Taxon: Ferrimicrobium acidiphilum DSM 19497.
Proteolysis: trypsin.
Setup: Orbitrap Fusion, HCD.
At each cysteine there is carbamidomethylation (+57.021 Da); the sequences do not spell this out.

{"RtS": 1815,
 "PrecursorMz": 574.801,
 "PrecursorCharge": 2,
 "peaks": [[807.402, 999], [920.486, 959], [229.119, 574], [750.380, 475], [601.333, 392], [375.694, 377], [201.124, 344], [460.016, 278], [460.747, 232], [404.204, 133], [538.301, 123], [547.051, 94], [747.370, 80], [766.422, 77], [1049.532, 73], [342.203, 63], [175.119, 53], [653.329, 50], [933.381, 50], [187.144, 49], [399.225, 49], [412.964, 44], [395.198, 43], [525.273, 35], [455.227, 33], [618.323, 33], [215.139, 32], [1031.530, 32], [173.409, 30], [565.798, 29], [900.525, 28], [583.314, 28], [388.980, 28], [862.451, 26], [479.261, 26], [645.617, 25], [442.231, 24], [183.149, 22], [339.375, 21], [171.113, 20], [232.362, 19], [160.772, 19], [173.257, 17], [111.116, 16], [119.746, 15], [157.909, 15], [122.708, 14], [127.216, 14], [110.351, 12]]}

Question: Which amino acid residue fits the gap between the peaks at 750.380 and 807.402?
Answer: A gap of 57.022 fits glycine (G), residue mass 57.021.

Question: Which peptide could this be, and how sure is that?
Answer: VELGPDSYLR
Match probability: 99%

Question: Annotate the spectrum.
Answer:
mz,ion
171.113,internal LG
175.119,y1
201.124,a2
229.119,b2
342.203,b3
375.694,y6^2
395.198,y7-H2O^2
399.225,b4
404.204,y7^2
460.747,y8^2
525.273,y9^2
538.301,y4
565.798,precursor-H2O^2
653.329,y5
750.380,y6
807.402,y7
920.486,y8
1049.532,y9

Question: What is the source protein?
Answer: Protoporphyrinogen oxidase (hemY, A0A0D8FXA6), residues 49 to 58.

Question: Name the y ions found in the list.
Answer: y1, y4, y5, y6, y7, y8 and y9.